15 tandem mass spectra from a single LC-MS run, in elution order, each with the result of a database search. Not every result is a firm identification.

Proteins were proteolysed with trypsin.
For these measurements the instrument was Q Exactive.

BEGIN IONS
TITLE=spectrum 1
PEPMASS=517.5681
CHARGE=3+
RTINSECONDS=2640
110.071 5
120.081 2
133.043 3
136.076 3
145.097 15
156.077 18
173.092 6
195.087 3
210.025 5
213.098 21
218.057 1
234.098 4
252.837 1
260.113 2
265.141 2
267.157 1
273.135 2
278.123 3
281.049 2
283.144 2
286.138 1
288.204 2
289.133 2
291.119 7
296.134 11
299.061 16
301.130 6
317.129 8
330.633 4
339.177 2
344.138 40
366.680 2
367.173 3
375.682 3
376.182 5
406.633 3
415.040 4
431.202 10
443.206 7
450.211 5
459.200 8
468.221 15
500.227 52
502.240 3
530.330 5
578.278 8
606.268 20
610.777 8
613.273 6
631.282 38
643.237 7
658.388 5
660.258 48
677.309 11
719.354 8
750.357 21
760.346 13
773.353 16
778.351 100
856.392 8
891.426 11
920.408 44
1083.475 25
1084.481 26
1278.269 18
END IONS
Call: TAGTHYFIC[Carbamidomethyl]GVMGH [near certain, 99%]
Specificity: one end was not made by the enzyme
Peak identities: H immonium = 110.07 | F immonium = 120.08 | C(cam) immonium = 133.04 | Y immonium = 136.08 | a2 = 145.10 | y1 = 156.08 | b2 = 173.09 | y2-18 = 195.09 | y2 = 213.10 | internal C[Carbamidomethyl]G = 218.06 | internal HY-28 = 273.14 | internal GTH-18 = 278.12 | internal GTH = 296.13 | internal HY = 301.13 | internal C[Carbamidomethyl]GV = 317.13 | y6(2+) = 330.63 | y3 = 344.14 | internal AGTH = 367.17 | y4 = 443.21 | b5-18 = 450.21 | internal GTHY = 459.20 | b5 = 468.22 | y5 = 500.23 | b6-18 = 613.27 | b6 = 631.28 | y6 = 660.26 | a7 = 750.36 | b7-18 = 760.35 | b7 = 778.35 | y8 = 920.41 | y9 = 1083.48 | y9 13C = 1084.48

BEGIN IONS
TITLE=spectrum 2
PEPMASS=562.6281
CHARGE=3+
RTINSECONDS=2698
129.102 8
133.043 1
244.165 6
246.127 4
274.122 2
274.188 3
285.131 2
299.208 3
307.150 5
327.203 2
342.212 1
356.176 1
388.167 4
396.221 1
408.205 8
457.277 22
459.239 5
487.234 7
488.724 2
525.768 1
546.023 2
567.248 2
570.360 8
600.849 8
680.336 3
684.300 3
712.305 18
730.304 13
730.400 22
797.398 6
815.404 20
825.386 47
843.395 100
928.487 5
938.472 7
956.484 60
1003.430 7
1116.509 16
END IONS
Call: LYGHDGSLIC[Carbamidomethyl]IGGVKP [very likely, 90%]
Specificity: one end was not made by the enzyme
Peak identities: C(cam) immonium = 133.04 | y2 = 244.17 | internal IC[Carbamidomethyl]-28 = 246.13 | internal IC[Carbamidomethyl] = 274.12 | internal IGGV = 327.20 | internal GGVK = 342.21 | internal C[Carbamidomethyl]IGG = 388.17 | y5 = 457.28 | y6 = 570.36 | b7-18 = 712.31 | b7 = 730.30 | y7 = 730.40 | a8 = 815.40 | b8-18 = 825.39 | b8 = 843.40 | a9 = 928.49 | b9-18 = 938.47 | b9 = 956.48 | b10 = 1116.51

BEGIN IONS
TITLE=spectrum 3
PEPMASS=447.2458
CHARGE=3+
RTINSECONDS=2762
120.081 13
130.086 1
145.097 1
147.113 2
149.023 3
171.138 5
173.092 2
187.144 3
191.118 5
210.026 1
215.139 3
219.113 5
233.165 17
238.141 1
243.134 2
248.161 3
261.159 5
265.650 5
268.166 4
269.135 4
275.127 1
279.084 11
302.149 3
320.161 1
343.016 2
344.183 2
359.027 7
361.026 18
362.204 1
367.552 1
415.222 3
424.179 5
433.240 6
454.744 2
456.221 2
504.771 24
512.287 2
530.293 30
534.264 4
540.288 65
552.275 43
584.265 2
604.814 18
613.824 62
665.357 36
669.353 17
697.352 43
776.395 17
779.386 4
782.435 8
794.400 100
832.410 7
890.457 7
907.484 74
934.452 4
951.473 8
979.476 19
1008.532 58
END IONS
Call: IFATLELPANTK with a sodium ion in place of a proton (+21.982 Da); the site is not settled [very likely, 90%]
Peak identities: F immonium = 120.08 | y1-17 = 130.09 | y1 = 147.11 | y3-17(2+) = 173.09 | internal TL-28 = 187.14 | internal FA-28 = 191.12 | internal TL = 215.14 | internal FA = 219.11 | a2 = 233.17 | y2 = 248.16 | b2 = 261.16 | y5(2+) = 265.65 | internal FAT-18 = 302.15 | internal FAT = 320.16 | y3 = 362.20 | b4 = 433.24 | y9(2+) = 504.77 | y5-18 = 512.29 | y5 = 530.29 | y10(2+) = 540.29 | y11-18(2+) = 604.81 | y11(2+) = 613.82 | a6 = 669.35 | b6 = 697.35 | y7-18 = 776.40 | y7 = 794.40 | y8-17 = 890.46 | b8 = 907.48 | y9 = 1008.53

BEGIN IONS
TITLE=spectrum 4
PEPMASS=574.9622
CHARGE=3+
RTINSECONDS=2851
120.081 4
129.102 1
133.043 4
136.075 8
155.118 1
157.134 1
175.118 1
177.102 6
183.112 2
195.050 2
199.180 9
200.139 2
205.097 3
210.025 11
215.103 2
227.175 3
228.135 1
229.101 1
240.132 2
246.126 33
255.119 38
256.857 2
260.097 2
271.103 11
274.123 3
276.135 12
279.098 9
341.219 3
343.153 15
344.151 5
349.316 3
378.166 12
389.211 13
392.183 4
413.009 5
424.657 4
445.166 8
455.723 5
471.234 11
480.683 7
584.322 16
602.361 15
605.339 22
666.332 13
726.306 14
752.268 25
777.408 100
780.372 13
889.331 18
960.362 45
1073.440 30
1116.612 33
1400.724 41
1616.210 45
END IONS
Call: no peptide assigned

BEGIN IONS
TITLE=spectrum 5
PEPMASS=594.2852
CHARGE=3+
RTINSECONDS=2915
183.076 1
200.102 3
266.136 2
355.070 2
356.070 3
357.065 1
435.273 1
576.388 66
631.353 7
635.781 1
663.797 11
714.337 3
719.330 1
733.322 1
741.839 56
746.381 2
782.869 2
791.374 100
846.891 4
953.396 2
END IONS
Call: AQVGVGPMSWDANLASR and a sodium ion in place of a proton (+21.982 Da), position not fixed by the fragments [toss-up, 40%]
Peak identities: b2-17 = 183.08 | b2 = 200.10 | y6 = 631.35 | y12(2+) = 663.80 | y14-17(2+) = 733.32 | y14(2+) = 741.84 | y15-17(2+) = 782.87 | y15(2+) = 791.37 | y16-17(2+) = 846.89

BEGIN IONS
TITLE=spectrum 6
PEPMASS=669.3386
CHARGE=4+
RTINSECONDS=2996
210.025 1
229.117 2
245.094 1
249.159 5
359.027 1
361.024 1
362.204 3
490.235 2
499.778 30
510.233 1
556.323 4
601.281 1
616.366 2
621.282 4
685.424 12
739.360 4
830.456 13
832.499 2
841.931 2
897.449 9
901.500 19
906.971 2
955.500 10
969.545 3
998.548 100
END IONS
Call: YLGDSGATVQDLGHHAGYFPLINTK [toss-up, 60%]
Peak identities: a2 = 249.16 | y3 = 362.20 | y6 = 685.42 | y7 = 832.50 | y15(2+) = 841.93 | y16-17(2+) = 897.45 | y17(2+) = 955.50

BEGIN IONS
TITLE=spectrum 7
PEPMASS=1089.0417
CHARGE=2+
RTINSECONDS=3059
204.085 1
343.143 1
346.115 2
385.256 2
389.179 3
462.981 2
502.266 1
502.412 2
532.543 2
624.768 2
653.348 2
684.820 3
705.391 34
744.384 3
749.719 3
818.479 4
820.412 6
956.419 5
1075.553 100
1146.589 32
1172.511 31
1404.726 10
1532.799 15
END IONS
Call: LSC[Carbamidomethyl]GQVESGLAPC[Carbamidomethyl]LPYLQGK [very likely, 90%]
Specificity: one end was not made by the enzyme
Peak identities: b3-18 = 343.14 | internal C[Carbamidomethyl]GQ = 346.12 | internal PYLQ = 502.27 | y6 = 705.39 | y7 = 818.48 | y9 = 1075.55 | y10 = 1146.59 | y14 = 1532.80

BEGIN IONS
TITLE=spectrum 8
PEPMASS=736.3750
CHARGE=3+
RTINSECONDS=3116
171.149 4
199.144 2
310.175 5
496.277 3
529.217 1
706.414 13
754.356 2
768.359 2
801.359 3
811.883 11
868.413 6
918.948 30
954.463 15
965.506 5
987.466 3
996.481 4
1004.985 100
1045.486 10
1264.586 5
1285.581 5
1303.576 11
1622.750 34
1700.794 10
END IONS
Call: VVTATISGTLYDEEPLSVYK + a sodium ion in place of a proton (+21.982 Da) (site open) [very likely, 90%]
Peak identities: a2 = 171.15 | b2 = 199.14 | y2 = 310.18 | y4 = 496.28 | y6 = 706.41 | y13(2+) = 768.36 | y14(2+) = 811.88 | y15(2+) = 868.41 | y16(2+) = 918.95 | y17(2+) = 954.46 | y18-17(2+) = 996.48 | y18(2+) = 1004.99 | y10 = 1264.59 | y14 = 1622.75

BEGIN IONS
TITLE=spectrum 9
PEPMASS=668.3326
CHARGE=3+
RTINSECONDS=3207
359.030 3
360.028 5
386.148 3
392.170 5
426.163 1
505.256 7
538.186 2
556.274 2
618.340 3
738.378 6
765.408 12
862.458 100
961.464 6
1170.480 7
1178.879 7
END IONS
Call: QAQDLLSPC[Carbamidomethyl]QPFLLGC[Carbamidomethyl]R [very likely, 90%]
Specificity: one end was not made by the enzyme
Peak identities: internal PC[Carbamidomethyl]Q = 386.15 | y3 = 392.17 | b4-17 = 426.16 | y4 = 505.26 | b5 = 556.27 | y5 = 618.34 | b7-18 = 738.38 | y6 = 765.41 | y7 = 862.46

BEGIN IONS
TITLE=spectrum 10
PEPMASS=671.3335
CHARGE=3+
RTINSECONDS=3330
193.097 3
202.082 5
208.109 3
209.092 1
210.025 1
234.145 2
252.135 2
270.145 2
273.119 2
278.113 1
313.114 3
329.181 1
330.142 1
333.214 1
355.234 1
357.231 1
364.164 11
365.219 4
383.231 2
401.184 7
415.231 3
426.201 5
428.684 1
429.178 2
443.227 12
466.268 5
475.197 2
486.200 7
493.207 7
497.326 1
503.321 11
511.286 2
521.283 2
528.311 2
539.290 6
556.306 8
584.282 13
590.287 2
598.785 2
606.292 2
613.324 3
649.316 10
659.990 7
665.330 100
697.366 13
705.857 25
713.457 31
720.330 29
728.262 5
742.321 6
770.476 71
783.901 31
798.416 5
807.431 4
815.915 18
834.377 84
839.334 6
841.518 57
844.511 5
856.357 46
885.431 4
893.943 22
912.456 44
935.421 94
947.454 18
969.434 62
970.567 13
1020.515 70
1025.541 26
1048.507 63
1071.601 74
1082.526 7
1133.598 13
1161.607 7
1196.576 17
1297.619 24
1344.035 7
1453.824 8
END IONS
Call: no peptide assigned

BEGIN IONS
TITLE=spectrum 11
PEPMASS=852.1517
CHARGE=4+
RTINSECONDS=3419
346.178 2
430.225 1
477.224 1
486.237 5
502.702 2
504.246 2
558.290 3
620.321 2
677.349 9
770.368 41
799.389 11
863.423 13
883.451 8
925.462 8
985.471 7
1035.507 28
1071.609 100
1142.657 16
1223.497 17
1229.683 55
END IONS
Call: none found

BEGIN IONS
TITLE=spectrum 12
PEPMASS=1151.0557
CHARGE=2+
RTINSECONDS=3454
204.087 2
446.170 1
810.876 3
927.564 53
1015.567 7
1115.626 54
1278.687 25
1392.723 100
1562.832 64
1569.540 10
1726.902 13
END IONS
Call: SGWDEYGINYGMPTSQLIIR as its M+1 isotope [very likely, 90%]
Peak identities: b4 = 446.17 | y8 = 927.56 | y10 = 1115.63 | y11 = 1278.69 | y12 = 1392.72 | y14 = 1562.83

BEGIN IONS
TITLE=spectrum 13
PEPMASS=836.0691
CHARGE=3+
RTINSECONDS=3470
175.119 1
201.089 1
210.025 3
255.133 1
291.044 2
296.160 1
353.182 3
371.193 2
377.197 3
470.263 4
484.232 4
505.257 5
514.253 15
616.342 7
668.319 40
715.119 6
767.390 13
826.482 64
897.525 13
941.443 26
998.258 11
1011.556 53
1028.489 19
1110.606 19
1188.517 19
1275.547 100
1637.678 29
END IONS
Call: EALGVPTSIDFVSC[Carbamidomethyl]SSSVYQAMR as its M+2 isotope [near certain, 99%]
Peak identities: y1 = 175.12 | b2 = 201.09 | b3-18 = 296.16 | b4-18 = 353.18 | b4 = 371.19 | y3 = 377.20 | b5 = 470.26 | y4 = 505.26 | internal PTSID = 514.25 | y5 = 668.32 | y6 = 767.39 | y8 = 941.44 | y9 = 1028.49 | y10 = 1188.52 | y11 = 1275.55

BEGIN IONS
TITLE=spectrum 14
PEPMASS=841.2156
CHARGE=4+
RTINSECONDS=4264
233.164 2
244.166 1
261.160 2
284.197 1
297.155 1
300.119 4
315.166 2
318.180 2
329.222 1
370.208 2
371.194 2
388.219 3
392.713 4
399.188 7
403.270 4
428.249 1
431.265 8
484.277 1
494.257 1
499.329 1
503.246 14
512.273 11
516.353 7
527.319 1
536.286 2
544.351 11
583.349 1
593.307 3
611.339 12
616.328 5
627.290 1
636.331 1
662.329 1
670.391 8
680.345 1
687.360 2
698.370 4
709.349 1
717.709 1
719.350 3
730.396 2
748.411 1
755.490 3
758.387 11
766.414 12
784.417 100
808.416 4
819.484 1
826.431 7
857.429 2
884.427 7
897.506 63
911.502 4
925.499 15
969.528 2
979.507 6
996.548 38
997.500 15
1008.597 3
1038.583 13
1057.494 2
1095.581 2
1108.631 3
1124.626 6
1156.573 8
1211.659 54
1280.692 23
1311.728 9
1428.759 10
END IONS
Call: IFLGLPAAPGAAGSGFIPSDVLVSQVLPAIN[Deamidated]GSPK [very likely, 90%]
Peak identities: a2 = 233.16 | y2 = 244.17 | b2 = 261.16 | internal LGL = 284.20 | internal AAPG = 297.16 | internal PSD = 300.12 | internal VSQ = 315.17 | internal FLG = 318.18 | y4-18 = 370.21 | y4-17 = 371.19 | y4 = 388.22 | y8(2+) = 392.71 | internal PSDV = 399.19 | a4 = 403.27 | internal LVSQ = 428.25 | b4 = 431.27 | y5 = 503.25 | internal PSDVL = 512.27 | a5 = 516.35 | b5 = 544.35 | internal PSDVLV = 611.34 | y6 = 616.33 | y7 = 687.36 | y8-18 = 766.41 | y8 = 784.42 | y9 = 897.51 | y18(2+) = 911.50 | b11 = 1008.60 | y11 = 1124.63 | y12 = 1211.66 | b15 = 1280.69

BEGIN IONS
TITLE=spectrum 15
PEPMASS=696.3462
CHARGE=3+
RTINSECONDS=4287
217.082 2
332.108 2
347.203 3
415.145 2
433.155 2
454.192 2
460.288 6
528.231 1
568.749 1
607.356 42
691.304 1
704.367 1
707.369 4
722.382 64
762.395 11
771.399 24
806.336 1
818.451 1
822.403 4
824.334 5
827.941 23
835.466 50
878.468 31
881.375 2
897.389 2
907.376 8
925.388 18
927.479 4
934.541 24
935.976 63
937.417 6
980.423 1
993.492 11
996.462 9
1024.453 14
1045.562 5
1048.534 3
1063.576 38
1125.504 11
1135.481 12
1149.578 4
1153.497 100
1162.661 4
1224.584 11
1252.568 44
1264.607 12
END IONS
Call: not identified